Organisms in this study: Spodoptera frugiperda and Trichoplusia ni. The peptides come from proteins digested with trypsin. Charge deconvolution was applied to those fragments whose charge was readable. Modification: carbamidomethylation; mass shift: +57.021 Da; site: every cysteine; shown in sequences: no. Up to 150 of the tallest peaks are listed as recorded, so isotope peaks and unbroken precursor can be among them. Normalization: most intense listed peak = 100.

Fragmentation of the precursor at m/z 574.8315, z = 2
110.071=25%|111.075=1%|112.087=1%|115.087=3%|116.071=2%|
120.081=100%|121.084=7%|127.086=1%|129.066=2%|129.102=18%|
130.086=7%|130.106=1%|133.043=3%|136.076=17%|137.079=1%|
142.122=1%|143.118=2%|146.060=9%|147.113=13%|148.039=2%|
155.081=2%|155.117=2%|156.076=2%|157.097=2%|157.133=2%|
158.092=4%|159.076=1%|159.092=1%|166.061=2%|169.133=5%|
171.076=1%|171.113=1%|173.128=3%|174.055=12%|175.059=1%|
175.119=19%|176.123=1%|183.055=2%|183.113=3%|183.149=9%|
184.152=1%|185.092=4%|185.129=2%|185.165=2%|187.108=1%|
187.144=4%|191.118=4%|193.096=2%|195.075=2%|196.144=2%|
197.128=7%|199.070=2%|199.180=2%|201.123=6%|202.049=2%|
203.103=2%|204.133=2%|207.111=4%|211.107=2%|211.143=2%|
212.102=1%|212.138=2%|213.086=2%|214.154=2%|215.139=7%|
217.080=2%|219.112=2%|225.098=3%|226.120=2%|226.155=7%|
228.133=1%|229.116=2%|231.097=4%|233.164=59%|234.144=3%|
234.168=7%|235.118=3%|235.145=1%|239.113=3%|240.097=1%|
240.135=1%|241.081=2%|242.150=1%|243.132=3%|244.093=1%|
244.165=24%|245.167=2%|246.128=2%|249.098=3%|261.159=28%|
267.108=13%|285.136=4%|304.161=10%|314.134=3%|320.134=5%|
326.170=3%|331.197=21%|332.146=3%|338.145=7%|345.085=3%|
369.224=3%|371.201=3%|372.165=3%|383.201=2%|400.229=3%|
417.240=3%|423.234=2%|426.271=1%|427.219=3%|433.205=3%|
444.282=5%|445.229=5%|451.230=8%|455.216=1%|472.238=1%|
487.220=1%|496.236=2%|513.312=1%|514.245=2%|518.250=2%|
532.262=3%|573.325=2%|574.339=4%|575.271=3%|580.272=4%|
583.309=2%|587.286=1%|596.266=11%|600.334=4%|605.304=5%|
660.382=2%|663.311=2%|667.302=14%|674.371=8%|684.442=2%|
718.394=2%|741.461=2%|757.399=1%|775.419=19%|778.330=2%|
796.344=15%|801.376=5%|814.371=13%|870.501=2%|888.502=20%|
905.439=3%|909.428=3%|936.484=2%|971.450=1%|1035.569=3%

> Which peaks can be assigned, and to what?
147.11 y1+, 244.17 y2+, 331.20 y3+, 444.28 y4+, 674.37 y6+, 775.42 y7+, 888.50 y8+, 1035.57 y9+, 261.16 b2+, 129.10 y1-H2O+, 130.09 y1-NH3+, 226.16 y2-H2O+, 426.27 y4-H2O+, 233.16 a2+, 157.10 internal SP-CO, 173.13 internal IS-CO, 183.11 internal IS-H2O, 185.09 internal SP, 187.14 internal LT-CO, 197.13 internal LT-H2O, 201.12 internal IS, 203.10 internal TT, 213.09 internal TE-H2O, 215.14 internal LT, 231.10 internal TE, 243.13 internal EI, 314.13 internal TTE-H2O, 332.15 internal TTE, 427.22 internal EISP, 445.23 internal LTTE, 120.08 Imm-F, 121.08 Imm-F isotope, 130.11 y1-H2O+ isotope, 234.17 a2+ isotope, 245.17 y2+ isotope

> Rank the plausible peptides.
- LFLTTEISPK (almost certain)

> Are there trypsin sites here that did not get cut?
It has none.

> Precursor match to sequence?
The theoretical m/z is 574.8317, which gives an error of -0.4 ppm.

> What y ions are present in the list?
y1, y2, y3, y4, y6, y7, y8 and y9.